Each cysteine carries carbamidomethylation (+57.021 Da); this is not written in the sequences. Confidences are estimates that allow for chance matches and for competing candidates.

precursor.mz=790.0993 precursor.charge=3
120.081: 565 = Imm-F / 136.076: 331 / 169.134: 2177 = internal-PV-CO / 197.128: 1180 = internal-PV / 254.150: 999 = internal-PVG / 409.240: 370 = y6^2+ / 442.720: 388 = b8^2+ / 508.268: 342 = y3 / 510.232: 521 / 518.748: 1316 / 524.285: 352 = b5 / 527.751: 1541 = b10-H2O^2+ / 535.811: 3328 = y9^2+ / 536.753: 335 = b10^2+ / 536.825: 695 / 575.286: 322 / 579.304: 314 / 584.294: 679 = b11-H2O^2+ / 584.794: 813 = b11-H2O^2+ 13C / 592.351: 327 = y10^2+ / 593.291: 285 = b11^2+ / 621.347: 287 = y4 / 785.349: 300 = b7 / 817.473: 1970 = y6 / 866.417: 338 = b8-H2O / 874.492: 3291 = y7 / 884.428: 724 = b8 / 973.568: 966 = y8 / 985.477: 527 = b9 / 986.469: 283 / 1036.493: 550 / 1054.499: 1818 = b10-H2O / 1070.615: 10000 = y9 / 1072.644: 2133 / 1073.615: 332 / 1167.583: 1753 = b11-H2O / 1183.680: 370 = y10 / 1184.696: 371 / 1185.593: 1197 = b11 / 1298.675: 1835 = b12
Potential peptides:
  TATLHCTVTSLLPVGPVLWFR | 99%
Mods: only the fixed ones
Chemical formula: C110H174N28O28S
Calculated monoisotopic mass: 2367.2773 Da
Precursor mass error: -0.5 ppm
Explained intensity: 84%
Backbone bonds with an ion: 12 of 20
Protein match: Signal-regulatory protein gamma (SIRPG, Q9P1W8)
Residues whose order the peaks leave open: T1-H5, C6-T7, P16-V17, W19-R21

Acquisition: In terms of species, the sample is from Homo sapiens. The sample: strain: Jurkat; extract: K-GG peptide immunoprecipitation; method: SILAC triple labelling (light/medium/heavy), basic reversed-phase fractionation; fraction: basic reversed-phase fraction 8. Digested with trypsin. Frag. method: HCD.